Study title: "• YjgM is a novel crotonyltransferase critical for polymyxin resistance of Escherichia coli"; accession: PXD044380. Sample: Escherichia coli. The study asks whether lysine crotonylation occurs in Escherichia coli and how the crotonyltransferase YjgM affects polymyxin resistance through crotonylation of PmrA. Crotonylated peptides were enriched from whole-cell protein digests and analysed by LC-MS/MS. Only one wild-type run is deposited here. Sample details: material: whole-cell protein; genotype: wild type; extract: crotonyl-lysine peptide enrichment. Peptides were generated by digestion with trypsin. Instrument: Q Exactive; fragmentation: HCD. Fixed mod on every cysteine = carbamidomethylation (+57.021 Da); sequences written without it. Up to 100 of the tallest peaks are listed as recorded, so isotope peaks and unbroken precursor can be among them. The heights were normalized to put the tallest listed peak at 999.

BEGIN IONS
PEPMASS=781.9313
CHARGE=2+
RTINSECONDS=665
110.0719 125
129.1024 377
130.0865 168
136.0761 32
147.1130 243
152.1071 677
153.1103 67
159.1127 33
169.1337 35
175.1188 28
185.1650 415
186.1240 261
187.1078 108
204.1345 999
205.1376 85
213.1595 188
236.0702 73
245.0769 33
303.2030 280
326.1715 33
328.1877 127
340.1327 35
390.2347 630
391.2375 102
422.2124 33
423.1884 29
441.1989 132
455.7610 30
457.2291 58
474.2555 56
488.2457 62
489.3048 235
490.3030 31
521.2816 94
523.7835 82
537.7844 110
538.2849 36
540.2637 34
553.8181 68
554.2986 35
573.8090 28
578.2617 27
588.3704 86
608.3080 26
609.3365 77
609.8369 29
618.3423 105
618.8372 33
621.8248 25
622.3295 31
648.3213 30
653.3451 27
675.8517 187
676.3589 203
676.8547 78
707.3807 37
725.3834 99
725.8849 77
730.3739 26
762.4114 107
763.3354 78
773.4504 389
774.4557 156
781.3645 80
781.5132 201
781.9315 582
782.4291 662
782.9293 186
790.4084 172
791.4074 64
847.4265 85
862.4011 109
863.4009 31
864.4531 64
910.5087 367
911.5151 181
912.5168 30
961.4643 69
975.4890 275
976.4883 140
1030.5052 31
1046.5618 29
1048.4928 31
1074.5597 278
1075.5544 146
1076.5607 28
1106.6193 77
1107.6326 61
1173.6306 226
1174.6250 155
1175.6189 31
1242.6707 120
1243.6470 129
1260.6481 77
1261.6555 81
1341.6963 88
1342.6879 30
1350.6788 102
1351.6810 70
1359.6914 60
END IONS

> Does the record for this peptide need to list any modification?
Yes, specifically crotonylation on K5.

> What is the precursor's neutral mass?
The value is 1561.848 Da, the product of (m/z − 1.00728) and 2.

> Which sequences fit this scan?
LVDEK[Crotonyl]HGQVVSVGK (high)

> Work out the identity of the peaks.
immonium H (110.0719); y1-H2O (129.1024); y1-NH3 (130.0865); y1 (147.1130); a2 (185.1650); y2-H2O (186.1240); y2-NH3 (187.1078); y2 (204.1345); y2 isotope (205.1376); b2 (213.1595); internal DE (245.0769); y3 (303.2030); internal EK[Crotonyl] (326.1715); b3 (328.1877); y4 (390.2347); y4 isotope (391.2375); internal HGQV (422.2124); internal DEK[Crotonyl]-H2O (423.1884); internal DEK[Crotonyl] (441.1989); y9 2+ (455.7610); b4 (457.2291); b8 2+ (488.2457); y5 (489.3048); b9 2+ (537.7844); b9 2+ isotope (538.2849); internal VDEK[Crotonyl] (540.2637); y10 2+ (553.8181); y6 (588.3704); y11-H2O 2+ (609.3365); y11-H2O 2+ isotope (609.8369); y11 2+ (618.3423); b11-H2O 2+ (621.8248); b11-NH3 2+ (622.3295); b5 (653.3451); y12 2+ (675.8517); y12 2+ isotope (676.3589); y12 2+ 2nd isotope (676.8547); y13 2+ (725.3834); y13 2+ isotope (725.8849); a6 (762.4114); y8 (773.4504); y8 isotope (774.4557); p 2+ (781.9315); p 2+ isotope (782.4291); p 2+ 2nd isotope (782.9293); b6 (790.4084); b6 isotope (791.4074); b7 (847.4265); y9 (910.5087); y9 isotope (911.5151); y9 2nd isotope (912.5168); b8 (975.4890); b8 isotope (976.4883); a9 (1046.5618); b9 (1074.5597); b9 isotope (1075.5544); b9 2nd isotope (1076.5607); y10 (1106.6193); b10 (1173.6306); b10 isotope (1174.6250); b10 2nd isotope (1175.6189); b11-H2O (1242.6707); b11-NH3 (1243.6470); b11 (1260.6481); b11 isotope (1261.6555); b12-H2O (1341.6963); y12 (1350.6788); y12 isotope (1351.6810)

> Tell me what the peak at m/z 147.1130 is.
The ion y1 gives the peak at m/z 147.1130; it corresponds to the last residue (K), charge 1+.

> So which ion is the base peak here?
The m/z 204.1345 peak is y2, meaning the last 2 residues (GK), charge 1+.

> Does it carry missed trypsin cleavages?
No missed sites.